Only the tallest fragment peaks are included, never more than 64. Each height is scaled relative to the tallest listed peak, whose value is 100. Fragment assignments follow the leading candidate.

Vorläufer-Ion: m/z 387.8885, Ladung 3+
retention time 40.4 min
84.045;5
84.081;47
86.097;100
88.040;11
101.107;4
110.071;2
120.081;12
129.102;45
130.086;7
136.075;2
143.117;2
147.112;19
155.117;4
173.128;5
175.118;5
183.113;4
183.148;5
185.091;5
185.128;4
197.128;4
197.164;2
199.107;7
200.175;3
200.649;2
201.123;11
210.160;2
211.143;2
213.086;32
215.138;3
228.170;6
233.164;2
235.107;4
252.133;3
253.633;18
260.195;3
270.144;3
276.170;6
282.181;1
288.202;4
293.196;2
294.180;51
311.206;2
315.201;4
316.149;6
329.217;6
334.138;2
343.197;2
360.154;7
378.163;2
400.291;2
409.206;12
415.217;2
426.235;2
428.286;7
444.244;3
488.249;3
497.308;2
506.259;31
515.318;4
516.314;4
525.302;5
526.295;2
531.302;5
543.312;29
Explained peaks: 86.097 (immonium L/I), 294.180 (y(2)), 84.081 (immonium K-NH3), 129.102 (y(1)-H2O), 213.086 (int(PD)), 506.259 (y(4)), 543.312 (b(5)), 147.112 (y(1)), 253.633 (y(4) 2+), 120.081 (immonium F), 409.206 (y(3)), 201.123 (int(VT)), 88.040 (immonium D), 360.154 (int(PDF)), 428.286 (b(4)), 130.086 (y(1)-NH3), 228.170 (b(2)), 316.149 (int(TVD)), 276.170 (y(2)-H2O), 329.217 (b(3)), 185.091 (int(PD-CO)), 173.128 (int(VT-CO)), 525.302 (b(5)-H2O), 101.107 (a(1)), 515.318 (a(5)), 183.113 (int(VT-H2O)), 488.249 (y(4)-H2O), 200.175 (a(2)), 400.291 (a(4)), 210.160 (b(2)-H2O), 415.217 (int(VTVD)), 311.206 (b(3)-H2O), 211.143 (b(2)-NH3)
Peptide call: KVTVDLPDFK - 99%
Mods: none; Molecular formula: C54H88N12O16; Monoisotopic mass: 1160.6441 Da; Matched intensity: 84%; Bonds covered: 8 of 9; Protein match: AAA+ ATPase domain-containing protein (PHATRDRAFT_17504, B7FPI1); Residues: 359-368; Protein's organism: Phaeodactylum tricornutum; Neutral mass: 1160.644 Da; Order not shown by the fragments: K1-V2

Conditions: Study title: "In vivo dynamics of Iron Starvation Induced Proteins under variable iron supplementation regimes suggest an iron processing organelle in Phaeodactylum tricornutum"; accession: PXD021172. The sample analysed here came from Phaeodactylum tricornutum. Recorded for this sample: material: cells. Proteolytic enzyme: trypsin. Data acquired on Q Exactive Plus.